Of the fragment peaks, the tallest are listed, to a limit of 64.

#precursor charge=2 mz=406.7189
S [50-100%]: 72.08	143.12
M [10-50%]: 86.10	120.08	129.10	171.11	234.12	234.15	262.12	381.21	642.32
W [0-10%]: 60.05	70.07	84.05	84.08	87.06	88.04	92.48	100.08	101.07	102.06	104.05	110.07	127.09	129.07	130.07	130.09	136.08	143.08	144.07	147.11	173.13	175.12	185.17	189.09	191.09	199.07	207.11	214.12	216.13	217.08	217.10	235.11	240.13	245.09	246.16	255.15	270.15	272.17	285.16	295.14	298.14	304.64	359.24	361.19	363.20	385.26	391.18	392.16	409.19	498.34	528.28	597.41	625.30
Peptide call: AVNFFSK
Chance of being right: 99%
Mods: none | Calculated monoisotopic mass: 811.4228 Da | Intensity explained: 76% | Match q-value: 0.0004 | Observed mass: 811.423 Da | Order not fixed by the main ion series: A1-V2
Annotation:
| m/z | ion |
|---|---|
| 143.12 | a2+ |
| 72.08 | immonium V |
| 120.08 | immonium F |
| 234.15 | y2+ |
| 171.11 | b2+ |
| 381.21 | y3+ |
| 234.12 | internal-NF-CO |
| 262.12 | internal-NF |
| 642.32 | y5+ |
| 129.10 | y1-H2O+ |
| 147.11 | y1+ |
| 84.08 | immonium K-NH3 |
| 409.19 | internal-NFF |
| 528.28 | y4+ |
| 87.06 | immonium N |
| 130.09 | y1-NH3+ |
| 216.13 | y2-H2O+ |
| 625.30 | y5-NH3+ |
| 214.12 | internal-VN |
| 235.11 | internal-FS |
| 285.16 | b3+ |
| 363.20 | y3-H2O+ |
| 217.10 | internal-FS-H2O |
| 60.05 | immonium S |
| 361.19 | internal-VNF |
| 207.11 | internal-FS-CO |
| 295.14 | internal-FF |

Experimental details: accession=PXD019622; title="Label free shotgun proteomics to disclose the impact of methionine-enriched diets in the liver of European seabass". The specimen is from Dicentrarchus labrax. The sample: material: liver; time: 85 days of feeding. Cleavage enzyme: trypsin. Which instrument? Q Exactive.